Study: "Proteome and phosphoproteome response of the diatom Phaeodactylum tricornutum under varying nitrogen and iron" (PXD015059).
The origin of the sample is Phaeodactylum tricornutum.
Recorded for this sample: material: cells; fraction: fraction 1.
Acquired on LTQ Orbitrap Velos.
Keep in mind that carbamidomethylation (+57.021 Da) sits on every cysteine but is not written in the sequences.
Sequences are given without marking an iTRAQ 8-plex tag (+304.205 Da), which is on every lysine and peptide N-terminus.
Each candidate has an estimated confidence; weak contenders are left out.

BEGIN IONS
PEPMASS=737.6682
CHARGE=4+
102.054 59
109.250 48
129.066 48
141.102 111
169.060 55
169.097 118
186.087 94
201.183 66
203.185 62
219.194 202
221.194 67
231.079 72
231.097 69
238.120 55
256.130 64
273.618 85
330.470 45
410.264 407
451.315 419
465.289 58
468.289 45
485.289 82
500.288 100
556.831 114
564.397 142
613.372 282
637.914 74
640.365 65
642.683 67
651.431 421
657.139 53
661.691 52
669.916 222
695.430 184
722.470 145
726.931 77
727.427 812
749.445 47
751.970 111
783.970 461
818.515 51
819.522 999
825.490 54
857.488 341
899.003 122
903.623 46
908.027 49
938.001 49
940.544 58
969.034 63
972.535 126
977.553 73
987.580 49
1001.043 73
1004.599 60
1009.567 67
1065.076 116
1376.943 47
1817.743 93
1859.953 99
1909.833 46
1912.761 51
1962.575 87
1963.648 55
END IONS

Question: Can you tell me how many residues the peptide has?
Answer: Number of residues: 18.

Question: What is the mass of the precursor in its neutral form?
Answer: Evaluating 4 × (m/z − 1.00728) gives 2946.644 Da.

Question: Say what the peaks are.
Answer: 819.522 is y5, 727.427 is b7^2, 783.970 is b8^2, 651.431 is y3, 451.315 is y1, 410.264 is y5^2, 857.488 is b9^2, 613.372 is b5^2, 669.916 is b6^2, 722.470 is y4, 564.397 is y2, 972.535 is b11^2, 899.003 is b10-H2O^2, 169.097 is int(PA), 1065.076 is b13^2, 556.831 is b4^2, 141.102 is int(PA-CO), 500.288 is b3^2, 186.087 is int(GQ), 1001.043 is b12^2, 231.097 is int(TE), 256.130 is int(PAS), 1004.599 is y7, 102.054 is immonium E, 465.289 is y6-H2O^2, 238.120 is int(PAS-H2O), 987.580 is y7-NH3

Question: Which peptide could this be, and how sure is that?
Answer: M[Oxidation]KDLLLDLM[Oxidation]TEGQPASIK (0.99)